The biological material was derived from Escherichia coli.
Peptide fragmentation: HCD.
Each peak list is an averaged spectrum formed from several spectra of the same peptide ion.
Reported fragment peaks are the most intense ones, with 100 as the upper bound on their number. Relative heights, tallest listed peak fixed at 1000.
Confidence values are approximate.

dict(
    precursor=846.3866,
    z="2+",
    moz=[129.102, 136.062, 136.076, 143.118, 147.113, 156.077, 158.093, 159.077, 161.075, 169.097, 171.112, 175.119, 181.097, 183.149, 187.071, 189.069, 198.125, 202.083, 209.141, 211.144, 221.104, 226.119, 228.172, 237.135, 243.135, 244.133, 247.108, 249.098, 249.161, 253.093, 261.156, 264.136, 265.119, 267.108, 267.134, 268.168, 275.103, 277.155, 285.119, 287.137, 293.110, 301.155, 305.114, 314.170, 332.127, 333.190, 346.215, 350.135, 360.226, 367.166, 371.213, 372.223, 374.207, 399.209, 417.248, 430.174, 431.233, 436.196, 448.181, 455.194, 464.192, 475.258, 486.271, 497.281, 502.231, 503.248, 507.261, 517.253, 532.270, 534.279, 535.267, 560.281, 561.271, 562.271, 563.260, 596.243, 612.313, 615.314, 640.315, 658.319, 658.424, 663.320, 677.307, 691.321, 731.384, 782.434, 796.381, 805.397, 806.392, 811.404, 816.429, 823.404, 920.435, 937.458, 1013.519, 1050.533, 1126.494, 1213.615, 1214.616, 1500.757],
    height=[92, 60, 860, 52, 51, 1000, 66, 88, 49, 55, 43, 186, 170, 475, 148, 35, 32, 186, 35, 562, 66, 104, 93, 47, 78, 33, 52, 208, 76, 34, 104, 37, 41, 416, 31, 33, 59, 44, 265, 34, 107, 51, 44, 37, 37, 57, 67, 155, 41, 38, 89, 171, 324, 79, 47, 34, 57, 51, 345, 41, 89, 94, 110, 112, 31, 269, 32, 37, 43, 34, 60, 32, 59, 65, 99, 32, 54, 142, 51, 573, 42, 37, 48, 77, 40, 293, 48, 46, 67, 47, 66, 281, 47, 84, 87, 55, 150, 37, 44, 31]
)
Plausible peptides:
1. GEYQ[+0.9840]YLNPNDHVNK | 0.55
2. GEYQYLN[+0.9840]PNDHVNK | 0.40
Localization is not certain.
Interpreted peaks, taking the likeliest candidate: y1 at 147.11, y2 at 261.16, y3 at 360.23, y4 at 497.28, y5 at 612.31, y7 at 823.40, y8 at 937.46, y9 at 1050.53, b2 at 187.07, b3 at 350.14, y1-H2O at 129.10, y2-NH3 at 244.13, y7-H2O at 805.40, y7-NH3 at 806.39, y8-NH3 at 920.44, y9-NH3²⁺ at 517.25, y11-NH3²⁺ at 663.32, b3-H2O at 332.13, a2 at 159.08, internal PNDH at 464.19, internal PNDHV at 563.26, internal PNDHVN at 677.31, imm(Y) at 136.08